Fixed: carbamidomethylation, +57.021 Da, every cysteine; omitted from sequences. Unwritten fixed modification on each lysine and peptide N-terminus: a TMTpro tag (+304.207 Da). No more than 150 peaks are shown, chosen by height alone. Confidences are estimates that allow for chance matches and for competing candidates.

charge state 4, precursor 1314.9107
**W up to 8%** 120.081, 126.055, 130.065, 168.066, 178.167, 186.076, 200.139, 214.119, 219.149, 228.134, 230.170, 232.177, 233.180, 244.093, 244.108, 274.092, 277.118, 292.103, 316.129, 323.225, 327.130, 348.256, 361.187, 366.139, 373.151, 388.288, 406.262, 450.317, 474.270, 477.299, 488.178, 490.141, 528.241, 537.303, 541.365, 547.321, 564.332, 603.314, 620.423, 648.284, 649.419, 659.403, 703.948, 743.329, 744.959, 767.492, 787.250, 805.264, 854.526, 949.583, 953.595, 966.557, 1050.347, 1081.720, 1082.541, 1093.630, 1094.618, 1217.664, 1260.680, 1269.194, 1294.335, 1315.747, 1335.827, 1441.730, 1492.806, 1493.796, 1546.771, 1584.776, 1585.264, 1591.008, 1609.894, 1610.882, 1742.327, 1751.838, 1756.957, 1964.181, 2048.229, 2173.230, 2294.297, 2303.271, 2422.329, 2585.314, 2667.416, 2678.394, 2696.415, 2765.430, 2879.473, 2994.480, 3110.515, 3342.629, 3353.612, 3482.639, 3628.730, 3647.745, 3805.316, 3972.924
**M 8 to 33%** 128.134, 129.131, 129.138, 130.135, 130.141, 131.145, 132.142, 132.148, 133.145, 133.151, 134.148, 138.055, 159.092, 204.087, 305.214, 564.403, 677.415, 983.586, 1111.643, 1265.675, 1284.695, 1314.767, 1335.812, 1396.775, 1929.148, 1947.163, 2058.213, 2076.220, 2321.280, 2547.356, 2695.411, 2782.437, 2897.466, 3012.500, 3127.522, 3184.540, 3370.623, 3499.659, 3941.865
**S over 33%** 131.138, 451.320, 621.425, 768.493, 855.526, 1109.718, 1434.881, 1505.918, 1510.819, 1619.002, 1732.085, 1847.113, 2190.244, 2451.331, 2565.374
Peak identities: y1 +K at 451.320; y2 +I at 564.403; y3 +G at 621.425; y4 +F at 768.493; y5 +S at 855.526; y6 +Q at 983.586; y7 +Q at 1111.643; y10 +LGD at 1396.775; y11 +N at 1510.819; y12 +V at 1609.894; y13 +F at 1756.957; b1 +T at 406.262; b2 +A at 477.299; b3 +S at 564.332; b4 +I at 677.415; b5 +K at 1109.718; b7 +PE at 1335.812; b8 +V at 1434.881; b9 +A at 1505.918; b10 +L at 1619.002; b11 +L at 1732.085; b12 +D at 1847.113; b14 +TQ at 2076.220; b17 +DME at 2451.331; b18 +N at 2565.374; b27 at 3647.745; y6-NH3 at 966.557; y7-H2O at 1093.630; y7-NH3 at 1094.618; y7-H2O^2 at 547.321; y9-H2O at 1265.675; y11-H2O at 1492.806; y11-NH3 at 1493.796; b4-H2O at 659.403; b14-H2O at 2058.213; b15-H2O at 2173.230; b17-NH3^2 at 1217.664; b18-H2O at 2547.356; b19-H2O at 2678.394; b20-H2O at 2765.430; b23-H2O at 3110.515; b24-NH3^2 at 1584.776; b25-H2O at 3353.612; b26-H2O at 3482.639; b26-NH3^2 at 1742.327; a4 at 649.419; a5 at 1081.720; a10 at 1591.008; a14 at 2048.229; internal-NL-CO at 200.139; internal-VN at 214.119; internal-NL at 228.134; internal-QD at 244.093; internal-GW at 244.108; internal-EF at 277.118; internal-WE at 316.129; internal-FVN at 361.187; internal-GWE at 373.151; internal-FVNL at 474.270; internal-DGWE at 488.178; imm(F) at 120.081; imm(W) at 159.092; intact tag at 305.214; reporter ion at 128.134; reporter ion at 129.131; reporter ion at 129.138; reporter ion at 130.135; reporter ion at 130.141; reporter ion at 131.138; reporter ion at 131.145; reporter ion at 132.142; reporter ion at 132.148; reporter ion at 133.145; reporter ion at 133.151; reporter ion at 134.148
Possible peptides:
1. TASIKPEVALLDTQDMENMSDDDGWEFVNLGDQQSFGIK (almost certain, 99%)
Chemical formula: C211[13C]21H362N50[15N]6O77S2; Precursor mass error: +0.7 ppm; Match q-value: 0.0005; Order taken from the database: P6-E7, T13-Q14, D15-E17, M19-E26, L30-D32

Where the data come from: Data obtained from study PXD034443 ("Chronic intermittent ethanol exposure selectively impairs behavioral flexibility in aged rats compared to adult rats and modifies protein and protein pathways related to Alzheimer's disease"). Organism of origin: Rattus norvegicus. The protein sample was treated with trypsin for digestion. Recorded on Q Exactive HF.